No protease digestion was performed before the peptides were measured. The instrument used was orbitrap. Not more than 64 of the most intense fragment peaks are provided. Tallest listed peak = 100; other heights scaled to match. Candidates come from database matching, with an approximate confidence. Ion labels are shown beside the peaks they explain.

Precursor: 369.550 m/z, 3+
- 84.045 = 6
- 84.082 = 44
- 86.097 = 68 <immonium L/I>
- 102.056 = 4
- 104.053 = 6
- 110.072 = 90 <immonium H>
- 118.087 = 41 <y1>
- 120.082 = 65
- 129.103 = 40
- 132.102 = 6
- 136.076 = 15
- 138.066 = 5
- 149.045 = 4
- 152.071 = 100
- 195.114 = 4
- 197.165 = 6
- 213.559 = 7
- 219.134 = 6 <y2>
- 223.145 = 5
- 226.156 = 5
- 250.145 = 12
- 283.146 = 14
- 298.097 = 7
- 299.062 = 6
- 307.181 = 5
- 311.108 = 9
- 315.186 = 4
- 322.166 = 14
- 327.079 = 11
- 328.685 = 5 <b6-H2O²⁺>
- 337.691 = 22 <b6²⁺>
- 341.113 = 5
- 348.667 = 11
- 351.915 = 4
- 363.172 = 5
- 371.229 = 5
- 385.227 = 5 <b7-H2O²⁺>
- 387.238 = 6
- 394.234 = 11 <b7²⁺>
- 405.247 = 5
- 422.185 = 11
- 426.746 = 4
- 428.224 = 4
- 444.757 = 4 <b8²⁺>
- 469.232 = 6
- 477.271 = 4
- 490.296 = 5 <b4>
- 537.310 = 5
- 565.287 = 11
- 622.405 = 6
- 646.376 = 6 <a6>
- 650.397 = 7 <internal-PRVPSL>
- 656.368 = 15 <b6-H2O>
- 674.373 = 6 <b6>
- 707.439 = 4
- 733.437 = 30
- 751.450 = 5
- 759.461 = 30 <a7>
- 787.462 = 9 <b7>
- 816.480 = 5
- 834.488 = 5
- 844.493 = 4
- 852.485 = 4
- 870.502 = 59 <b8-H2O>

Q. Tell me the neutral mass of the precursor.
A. 1105.628 Da. Working: subtract the proton mass 1.00728 from the m/z, then multiply by 3.

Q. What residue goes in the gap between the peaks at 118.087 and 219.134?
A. It works out to 101.047, which fits threonine (T) (residue mass 101.048).

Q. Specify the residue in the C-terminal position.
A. Valine, written V.

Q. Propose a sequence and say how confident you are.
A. HPRVPSLTTV
Estimated confidence: 99%